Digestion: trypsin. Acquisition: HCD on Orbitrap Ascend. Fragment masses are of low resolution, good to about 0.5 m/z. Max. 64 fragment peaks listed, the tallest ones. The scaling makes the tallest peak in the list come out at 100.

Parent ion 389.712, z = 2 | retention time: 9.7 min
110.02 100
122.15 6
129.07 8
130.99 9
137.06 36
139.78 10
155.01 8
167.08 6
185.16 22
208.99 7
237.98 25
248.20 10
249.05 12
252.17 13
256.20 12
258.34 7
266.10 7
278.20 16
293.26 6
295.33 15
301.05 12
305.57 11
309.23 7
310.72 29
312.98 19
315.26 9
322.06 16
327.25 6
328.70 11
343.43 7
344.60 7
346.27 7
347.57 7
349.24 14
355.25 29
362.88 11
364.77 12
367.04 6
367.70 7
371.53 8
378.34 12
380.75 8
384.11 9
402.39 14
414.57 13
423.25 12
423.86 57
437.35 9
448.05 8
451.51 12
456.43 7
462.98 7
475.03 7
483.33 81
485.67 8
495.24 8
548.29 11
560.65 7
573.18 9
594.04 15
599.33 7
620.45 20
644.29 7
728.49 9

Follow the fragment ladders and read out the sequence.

The precursor is at m/z 389.712, its charge is 2+, and its neutral mass is 777.409 Da.

Beginning at water plus a proton (19.018), read the y ions from the C-terminus:
y? 185.16: +166.14 = a gap, left open
y? 256.20: +71.04 = A
y? 355.25: +99.05 = V
y? 483.33: +128.08 = K/Q
y? 620.45: +137.12 = H
From the end of the y ladder to the whole peptide (MH+): 157.97 = a gap that fits A + S, or G + T (order open)

So far the sequence reads [gap 157.97]H(K/Q)VA[gap 166.14], with masses in place of the unread parts.

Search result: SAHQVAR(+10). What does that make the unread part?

- SA: calculated 158.069, observed 157.97
- R(+10): calculated 166.109, observed 166.14
Total: 777.412 Da calculated, 777.409 Da from the precursor.

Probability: 99%
Identified fragments: 110.02 imm(H), 167.08 y(1)-H2O, 185.16 y(1), 256.20 y(2), 278.20 b(3)-H2O, 310.72 y(5)++, 346.27 y(6)++, 355.25 y(3), 380.75 prec-H2O++, 483.33 y(4), 620.45 y(5)